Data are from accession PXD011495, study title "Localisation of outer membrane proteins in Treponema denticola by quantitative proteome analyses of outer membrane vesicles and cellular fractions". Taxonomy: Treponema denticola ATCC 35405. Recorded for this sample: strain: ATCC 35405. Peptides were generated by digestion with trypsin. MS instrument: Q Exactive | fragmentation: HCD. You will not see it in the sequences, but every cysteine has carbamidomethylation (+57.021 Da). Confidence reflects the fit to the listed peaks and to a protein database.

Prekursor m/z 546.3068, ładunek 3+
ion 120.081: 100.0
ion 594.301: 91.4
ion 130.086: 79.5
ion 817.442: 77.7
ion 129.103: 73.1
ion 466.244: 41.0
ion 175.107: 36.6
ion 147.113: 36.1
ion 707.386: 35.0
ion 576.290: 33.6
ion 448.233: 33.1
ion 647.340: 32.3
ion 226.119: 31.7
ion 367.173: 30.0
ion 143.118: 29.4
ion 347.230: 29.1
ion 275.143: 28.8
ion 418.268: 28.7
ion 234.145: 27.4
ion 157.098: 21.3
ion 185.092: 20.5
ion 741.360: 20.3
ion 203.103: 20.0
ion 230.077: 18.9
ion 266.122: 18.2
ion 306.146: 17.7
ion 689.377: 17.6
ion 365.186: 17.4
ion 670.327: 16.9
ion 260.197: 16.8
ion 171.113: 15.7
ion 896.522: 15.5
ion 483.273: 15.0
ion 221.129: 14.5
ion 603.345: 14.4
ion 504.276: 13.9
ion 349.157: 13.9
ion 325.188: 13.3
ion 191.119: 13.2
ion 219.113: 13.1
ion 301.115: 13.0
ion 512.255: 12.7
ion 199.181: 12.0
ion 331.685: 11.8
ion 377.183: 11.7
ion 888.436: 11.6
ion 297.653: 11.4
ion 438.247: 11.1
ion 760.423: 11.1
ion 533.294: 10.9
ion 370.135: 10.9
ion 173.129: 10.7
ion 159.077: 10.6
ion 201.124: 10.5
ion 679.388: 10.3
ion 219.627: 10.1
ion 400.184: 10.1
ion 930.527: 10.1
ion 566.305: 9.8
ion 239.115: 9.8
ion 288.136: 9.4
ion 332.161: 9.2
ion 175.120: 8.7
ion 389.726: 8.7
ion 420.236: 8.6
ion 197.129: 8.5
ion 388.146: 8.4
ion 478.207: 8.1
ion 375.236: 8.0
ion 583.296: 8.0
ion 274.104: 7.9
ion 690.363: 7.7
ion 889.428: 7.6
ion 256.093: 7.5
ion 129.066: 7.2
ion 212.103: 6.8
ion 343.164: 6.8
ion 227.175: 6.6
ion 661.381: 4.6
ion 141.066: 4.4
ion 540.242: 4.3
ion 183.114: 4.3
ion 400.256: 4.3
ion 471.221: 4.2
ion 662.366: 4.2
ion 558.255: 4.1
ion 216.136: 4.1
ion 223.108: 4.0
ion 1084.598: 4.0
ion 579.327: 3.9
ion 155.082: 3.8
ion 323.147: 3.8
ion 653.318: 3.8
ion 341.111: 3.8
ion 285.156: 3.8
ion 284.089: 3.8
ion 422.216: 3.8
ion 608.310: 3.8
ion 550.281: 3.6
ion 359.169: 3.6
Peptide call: AGHTVQIIGLNDASLK, 99%
Modified residues: none
Explained intensity: 56%
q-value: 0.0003
From protein: L-gulonate 3-dehydrogenase (TDE_0610, Q73Q34)
Residues: 29-44
Protein's organism: Treponema denticola
Fragment ions: [(147.113, "y1"), (260.197, "y2"), (347.230, "y3"), (418.268, "y4"), (533.294, "y5"), (647.340, "y6"), (760.423, "y7"), (817.442, "y8"), (930.527, "y9"), (129.066, "b2"), (266.122, "b3"), (367.173, "b4"), (466.244, "b5"), (594.301, "b6"), (297.653, "b6 2+"), (707.386, "b7"), (129.103, "y1-H2O"), (130.086, "y1-NH3"), (400.256, "y4-H2O"), (201.124, "y4-NH3 2+"), (448.233, "b5-H2O"), (576.290, "b6-H2O"), (689.377, "b7-H2O"), (690.363, "b7-NH3"), (438.247, "a5"), (566.305, "a6"), (679.388, "a7"), (141.066, "internal-AS-H2O"), (143.118, "internal-IG-CO"), (159.077, "internal-AS"), (171.113, "internal-IG"), (199.181, "internal-II-CO"), (227.175, "internal-II"), (230.077, "internal-ND"), (239.115, "internal-HT"), (256.093, "internal-DAS-H2O"), (274.104, "internal-DAS"), (285.156, "internal-GLN"), (301.115, "internal-NDA"), (343.164, "internal-LND"), (388.146, "internal-NDAS"), (400.184, "internal-GLND")]
Probable co-eluting peptide: TTFASAFMSK, 2+, precursor 545.77. Ions: b2 203.103, y2 234.145, y3 365.186, y4 512.255, y5 583.296, y6 670.327, y7 741.360, y8 888.436